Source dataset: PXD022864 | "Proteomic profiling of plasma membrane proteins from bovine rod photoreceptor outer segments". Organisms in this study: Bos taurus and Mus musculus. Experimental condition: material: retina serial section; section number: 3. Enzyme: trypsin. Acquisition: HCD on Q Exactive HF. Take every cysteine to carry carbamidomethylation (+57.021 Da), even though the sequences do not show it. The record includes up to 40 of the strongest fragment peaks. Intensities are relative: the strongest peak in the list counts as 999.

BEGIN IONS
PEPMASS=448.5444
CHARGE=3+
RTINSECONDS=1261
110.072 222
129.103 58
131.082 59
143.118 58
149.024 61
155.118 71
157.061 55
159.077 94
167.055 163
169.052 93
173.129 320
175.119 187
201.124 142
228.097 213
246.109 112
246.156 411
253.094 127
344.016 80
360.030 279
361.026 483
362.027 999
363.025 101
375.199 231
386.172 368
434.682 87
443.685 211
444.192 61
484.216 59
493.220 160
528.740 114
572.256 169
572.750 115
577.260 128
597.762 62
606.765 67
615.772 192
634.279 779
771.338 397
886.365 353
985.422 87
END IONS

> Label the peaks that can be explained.
110.072 Imm-H, 131.082 int. SA-CO, 159.077 int. SA, 173.129 a2, 175.119 y1, 201.124 b2, 228.097 int. SSA-H2O, 246.109 int. SSA, 246.156 y2, 253.094 int. DH, 375.199 y3, 386.172 y7^2, 434.682 y8-H2O^2, 443.685 y8^2, 484.216 y9-H2O^2, 493.220 y9^2, 528.740 y10^2, 572.256 y11^2, 577.260 y5, 606.765 y12-H2O^2, 615.772 y12^2, 634.279 y6, 771.338 y7, 886.365 y8

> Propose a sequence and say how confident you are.
LSSAVDHGSDEAR
Probability: 99%

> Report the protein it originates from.
T-complex protein 1 subunit beta (Cct2, P80314, Mus musculus), residues 142 to 154.

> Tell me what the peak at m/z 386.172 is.
m/z 386.172 represents y7^2, namely the last 7 residues (HGSDEAR), charge 2+.

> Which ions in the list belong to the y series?
y1, y2, y3, y5, y6, y7, y8, y9, y10, y11 and y12.

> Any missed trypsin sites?
Zero missed sites.